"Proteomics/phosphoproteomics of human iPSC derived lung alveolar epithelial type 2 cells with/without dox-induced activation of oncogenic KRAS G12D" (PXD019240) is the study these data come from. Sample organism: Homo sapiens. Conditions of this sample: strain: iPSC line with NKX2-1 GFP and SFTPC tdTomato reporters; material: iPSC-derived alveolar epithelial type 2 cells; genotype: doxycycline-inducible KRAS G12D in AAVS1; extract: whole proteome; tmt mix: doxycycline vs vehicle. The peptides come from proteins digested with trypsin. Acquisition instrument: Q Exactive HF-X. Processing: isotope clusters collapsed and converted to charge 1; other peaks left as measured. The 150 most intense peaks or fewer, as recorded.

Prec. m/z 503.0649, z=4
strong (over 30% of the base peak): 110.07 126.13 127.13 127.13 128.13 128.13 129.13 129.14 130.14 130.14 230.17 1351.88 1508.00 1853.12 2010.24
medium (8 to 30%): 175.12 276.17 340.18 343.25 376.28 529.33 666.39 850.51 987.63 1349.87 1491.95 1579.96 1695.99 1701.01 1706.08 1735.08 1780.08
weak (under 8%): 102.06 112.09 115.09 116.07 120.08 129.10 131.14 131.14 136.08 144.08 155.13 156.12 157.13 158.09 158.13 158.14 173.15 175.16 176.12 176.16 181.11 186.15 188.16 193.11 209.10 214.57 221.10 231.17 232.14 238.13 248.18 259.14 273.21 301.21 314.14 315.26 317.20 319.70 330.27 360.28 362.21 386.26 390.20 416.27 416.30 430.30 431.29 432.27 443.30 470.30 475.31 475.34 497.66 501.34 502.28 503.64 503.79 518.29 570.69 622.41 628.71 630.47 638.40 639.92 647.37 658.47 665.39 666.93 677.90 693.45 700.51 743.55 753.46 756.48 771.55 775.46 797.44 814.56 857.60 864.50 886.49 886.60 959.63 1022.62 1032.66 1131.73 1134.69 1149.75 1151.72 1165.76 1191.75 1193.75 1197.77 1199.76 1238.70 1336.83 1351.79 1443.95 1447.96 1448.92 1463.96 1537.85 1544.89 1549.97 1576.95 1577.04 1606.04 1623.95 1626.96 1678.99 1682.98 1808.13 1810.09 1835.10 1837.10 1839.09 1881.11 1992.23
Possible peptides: {"(tmt)-AK(tmt)LSEFK(tmt)LETR": 0.90}
Monoisotopic mass: 2008.2289 Da
Mass error: +0.8 ppm
Share of listed intensity explained: 49%
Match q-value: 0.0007
Source protein: 3'-5' exoribonuclease 1 (ERI1, Q8IV48)
Observed mass: 2008.230 Da
Identified fragments:
y1: 175.12
y2: 276.17
y4: 518.29
y6: 1022.62
y8: 1238.70
y9: 1351.79
b1: 301.21
b2: 658.47
b3: 771.55
b5: 987.63
b6: 1134.69
b7: 1491.95
y1-17: 158.09
y2-17: 259.14
a1: 273.21
a2: 630.47
a3: 743.55
a5: 959.63
a7: 1463.96
E immonium: 102.06
R-17 immonium: 112.09
F immonium: 120.08
cleaved tag: 230.17
reporter: 126.13
reporter: 127.13
reporter: 127.13
reporter: 128.13
reporter: 128.13
reporter: 129.13
reporter: 129.14
reporter: 130.14
reporter: 130.14
reporter: 131.14
reporter: 131.14
y1 isotope: 176.12
cleaved tag isotope: 231.17